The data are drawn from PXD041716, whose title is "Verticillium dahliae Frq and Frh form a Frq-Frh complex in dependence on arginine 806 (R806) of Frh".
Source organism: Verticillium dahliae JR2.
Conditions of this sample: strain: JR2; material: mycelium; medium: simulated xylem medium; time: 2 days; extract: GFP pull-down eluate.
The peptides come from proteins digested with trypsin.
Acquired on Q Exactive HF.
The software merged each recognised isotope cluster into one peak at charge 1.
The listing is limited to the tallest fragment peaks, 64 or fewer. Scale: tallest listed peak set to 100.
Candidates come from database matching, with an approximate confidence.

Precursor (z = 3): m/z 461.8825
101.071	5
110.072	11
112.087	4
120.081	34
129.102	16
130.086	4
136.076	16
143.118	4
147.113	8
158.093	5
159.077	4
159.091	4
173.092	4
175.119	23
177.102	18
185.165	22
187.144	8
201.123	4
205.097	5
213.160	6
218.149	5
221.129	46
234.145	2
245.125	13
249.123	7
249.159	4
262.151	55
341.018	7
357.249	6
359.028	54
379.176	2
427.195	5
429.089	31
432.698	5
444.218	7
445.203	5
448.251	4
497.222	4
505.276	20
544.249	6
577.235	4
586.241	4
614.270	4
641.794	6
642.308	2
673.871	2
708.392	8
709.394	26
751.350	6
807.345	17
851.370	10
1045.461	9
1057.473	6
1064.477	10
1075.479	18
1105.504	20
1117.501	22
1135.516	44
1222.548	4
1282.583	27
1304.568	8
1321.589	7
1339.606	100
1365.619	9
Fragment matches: 262.151: y2; 221.129: a2; 1135.516: y11; 120.081: imm F; 1282.583: y12; 175.119: y1; 1117.501: y11-H2O; 505.276: y5; 245.125: y2-NH3; 110.072: imm H; 1064.477: y10; 249.123: b2; 641.794: y12++; 158.093: y1-NH3; 497.222: y9++; 448.251: y4; 112.087: imm R-NH3; 379.176: y11+++
Assignment: TFAAEIAHGVSSR with a calcium ion in place of two protons (+37.947 Da); the site is not settled (0.90)
Measured neutral mass: 1382.626 Da